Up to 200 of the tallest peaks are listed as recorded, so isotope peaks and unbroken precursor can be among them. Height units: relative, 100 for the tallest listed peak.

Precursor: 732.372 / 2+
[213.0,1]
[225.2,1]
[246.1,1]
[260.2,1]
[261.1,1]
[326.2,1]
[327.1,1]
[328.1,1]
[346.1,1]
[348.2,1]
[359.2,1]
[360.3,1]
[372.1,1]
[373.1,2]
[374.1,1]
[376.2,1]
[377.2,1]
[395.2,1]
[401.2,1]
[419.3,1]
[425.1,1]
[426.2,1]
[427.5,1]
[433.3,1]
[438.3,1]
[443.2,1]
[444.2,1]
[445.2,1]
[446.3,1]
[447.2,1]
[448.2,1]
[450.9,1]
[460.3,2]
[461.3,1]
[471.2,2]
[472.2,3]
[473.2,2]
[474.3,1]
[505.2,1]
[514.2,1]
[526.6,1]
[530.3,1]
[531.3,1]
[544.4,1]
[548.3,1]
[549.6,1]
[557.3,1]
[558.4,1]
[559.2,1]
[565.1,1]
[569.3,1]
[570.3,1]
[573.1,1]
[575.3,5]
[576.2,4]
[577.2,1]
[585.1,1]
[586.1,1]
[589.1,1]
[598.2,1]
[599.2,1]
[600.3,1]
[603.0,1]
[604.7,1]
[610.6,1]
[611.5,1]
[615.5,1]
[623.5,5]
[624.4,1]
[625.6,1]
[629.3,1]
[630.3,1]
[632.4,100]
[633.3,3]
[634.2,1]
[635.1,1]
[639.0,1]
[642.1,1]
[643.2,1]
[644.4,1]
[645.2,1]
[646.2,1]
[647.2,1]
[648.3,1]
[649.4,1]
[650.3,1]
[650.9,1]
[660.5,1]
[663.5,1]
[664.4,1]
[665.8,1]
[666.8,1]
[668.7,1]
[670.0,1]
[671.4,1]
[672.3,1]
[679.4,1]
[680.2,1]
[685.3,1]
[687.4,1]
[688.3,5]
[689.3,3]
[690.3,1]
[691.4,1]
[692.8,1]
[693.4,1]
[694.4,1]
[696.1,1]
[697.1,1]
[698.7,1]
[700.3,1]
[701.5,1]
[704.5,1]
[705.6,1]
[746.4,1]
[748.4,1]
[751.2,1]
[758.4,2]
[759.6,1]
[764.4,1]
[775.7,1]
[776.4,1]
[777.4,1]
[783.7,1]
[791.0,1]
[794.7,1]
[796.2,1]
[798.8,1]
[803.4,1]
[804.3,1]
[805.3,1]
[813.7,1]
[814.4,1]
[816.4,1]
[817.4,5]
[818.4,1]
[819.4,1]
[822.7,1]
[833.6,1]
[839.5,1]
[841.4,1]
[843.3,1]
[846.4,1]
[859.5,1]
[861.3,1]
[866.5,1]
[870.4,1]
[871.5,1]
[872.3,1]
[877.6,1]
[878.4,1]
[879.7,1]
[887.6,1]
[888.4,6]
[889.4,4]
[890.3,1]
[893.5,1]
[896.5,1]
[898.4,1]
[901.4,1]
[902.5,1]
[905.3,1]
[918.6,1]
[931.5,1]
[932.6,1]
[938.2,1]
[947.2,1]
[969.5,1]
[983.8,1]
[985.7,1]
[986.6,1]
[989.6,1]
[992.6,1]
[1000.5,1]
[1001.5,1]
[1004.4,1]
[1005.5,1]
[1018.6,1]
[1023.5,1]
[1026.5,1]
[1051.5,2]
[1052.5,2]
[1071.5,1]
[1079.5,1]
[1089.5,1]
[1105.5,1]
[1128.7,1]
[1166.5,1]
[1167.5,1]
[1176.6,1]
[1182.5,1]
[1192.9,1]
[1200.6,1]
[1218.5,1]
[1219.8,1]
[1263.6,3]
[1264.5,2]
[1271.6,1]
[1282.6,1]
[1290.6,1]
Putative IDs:
1) SLPDYAELDTIAR | 0.99
Modified residues: none; Chemical formula: C64H102N16O23; Theoretical neutral mass: 1462.7304 Da; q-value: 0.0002; Source protein: Transmembrane protein (TCDM_01051, V5BQW5); Species: Trypanosoma cruzi; Order not fixed by the main ion series: S1-L2, P3-D4, T10-R13
Assigned peaks: 460.3 = y4 | 461.3 = y4 iso1 | 575.3 = y5 | 576.2 = b5 | 577.2 = b5 iso1 | 623.5 = y11-H2O++ | 632.4 = y11++ | 688.3 = y6 | 689.3 = y6 iso1 | 817.4 = y7 | 818.4 = y7 iso1 | 888.4 = y8 | 889.4 = b8 | 890.3 = b8 iso1 | 1051.5 = y9 | 1052.5 = y9 iso1 | 1263.6 = y11 | 1264.5 = y11 iso1

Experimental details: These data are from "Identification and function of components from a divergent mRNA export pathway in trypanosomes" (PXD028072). In terms of species, the sample is from Trypanosoma cruzi Dm28c. Recorded for this sample: strain: Dm28c; genotype: wild type. The digestion used trypsin. Spectra from LTQ Orbitrap XL ETD. Fragments were measured at unit resolution, so match them within 0.5 m/z.